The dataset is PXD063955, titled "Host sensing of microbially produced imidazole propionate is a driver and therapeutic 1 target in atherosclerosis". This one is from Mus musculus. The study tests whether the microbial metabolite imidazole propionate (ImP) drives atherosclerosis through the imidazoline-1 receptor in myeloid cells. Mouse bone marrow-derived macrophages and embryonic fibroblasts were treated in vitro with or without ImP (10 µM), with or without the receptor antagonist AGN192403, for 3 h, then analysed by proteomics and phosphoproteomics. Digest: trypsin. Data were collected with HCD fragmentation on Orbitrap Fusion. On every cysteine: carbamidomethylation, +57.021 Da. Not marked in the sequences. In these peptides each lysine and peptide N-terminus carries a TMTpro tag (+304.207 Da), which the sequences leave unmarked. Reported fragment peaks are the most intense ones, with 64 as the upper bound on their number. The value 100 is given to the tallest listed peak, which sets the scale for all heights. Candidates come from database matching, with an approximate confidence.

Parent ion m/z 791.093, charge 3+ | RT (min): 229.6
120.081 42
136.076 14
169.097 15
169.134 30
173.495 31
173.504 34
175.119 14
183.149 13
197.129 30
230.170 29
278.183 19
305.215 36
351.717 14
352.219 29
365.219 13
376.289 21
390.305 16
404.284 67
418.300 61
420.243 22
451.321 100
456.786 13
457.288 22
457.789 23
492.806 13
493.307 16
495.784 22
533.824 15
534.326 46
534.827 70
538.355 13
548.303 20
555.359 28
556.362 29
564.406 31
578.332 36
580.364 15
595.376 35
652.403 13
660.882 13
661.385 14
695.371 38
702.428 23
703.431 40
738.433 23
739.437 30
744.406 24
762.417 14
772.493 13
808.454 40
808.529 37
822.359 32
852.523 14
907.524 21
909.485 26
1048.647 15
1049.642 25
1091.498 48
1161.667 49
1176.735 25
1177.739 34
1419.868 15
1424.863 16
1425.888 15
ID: ERIGYPDDIISNENK
Confidence: 35%
Precursor neutral mass: 2370.257 Da
Peak identities: 136.076 is imm Y, 305.215 is tag ion, 352.219 is b3++, 451.321 is y1, 495.784 is y6-H2O++, 703.431 is b3, 808.454 is y4